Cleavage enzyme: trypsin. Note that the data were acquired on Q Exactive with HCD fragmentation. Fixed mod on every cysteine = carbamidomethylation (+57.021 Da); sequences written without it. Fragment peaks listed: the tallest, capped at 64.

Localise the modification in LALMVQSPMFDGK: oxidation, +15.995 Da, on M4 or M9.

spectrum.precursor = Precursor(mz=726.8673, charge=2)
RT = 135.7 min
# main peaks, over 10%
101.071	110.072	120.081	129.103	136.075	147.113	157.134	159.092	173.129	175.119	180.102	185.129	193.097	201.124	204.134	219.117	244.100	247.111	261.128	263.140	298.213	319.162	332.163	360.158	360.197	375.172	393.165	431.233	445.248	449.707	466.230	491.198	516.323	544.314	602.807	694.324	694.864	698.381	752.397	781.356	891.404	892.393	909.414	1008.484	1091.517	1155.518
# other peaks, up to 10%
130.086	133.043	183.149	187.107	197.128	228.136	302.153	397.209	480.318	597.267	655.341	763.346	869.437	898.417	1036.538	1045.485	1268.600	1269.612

So it is M4: LALM(ox)VQSPMFDGK. M4, not M9, is consistent with y6 at 694.324, y7 at 781.356 and y9 at 1008.484.

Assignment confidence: near certain, 99%
Peaks accounted for: 147.113 (y1), 204.134 (y2), 319.162 (y3), 466.230 (y4), 597.267 (y5), 694.324 (y6), 781.356 (y7), 909.414 (y8), 1008.484 (y9), 1155.518 (y10), 1268.600 (y11), 185.129 (b2), 298.213 (b3), 445.248 (b4), 544.314 (b5), 129.103 (y1-H2O), 130.086 (y1-NH3), 187.107 (y2-NH3), 763.346 (y7-H2O), 891.404 (y8-H2O), 892.393 (y8-NH3), 1091.517 (y10-CH4SO), 480.318 (b5-CH4SO), 157.134 (a2), 516.323 (a5), 694.864 (parent-CH4SO++), 219.117 (internal-M(ox)V-CO), 228.136 (internal-VQ), 247.111 (internal-M(ox)V), 261.128 (internal-LM(ox)), 332.163 (internal-ALM(ox)), 360.197 (internal-LM(ox)V), 375.172 (internal-M(ox)VQ), 431.233 (internal-ALM(ox)V), 491.198 (internal-PMFD), 101.071 (imm(Q)), 120.081 (imm(F)), 1269.612 (y11 isotope)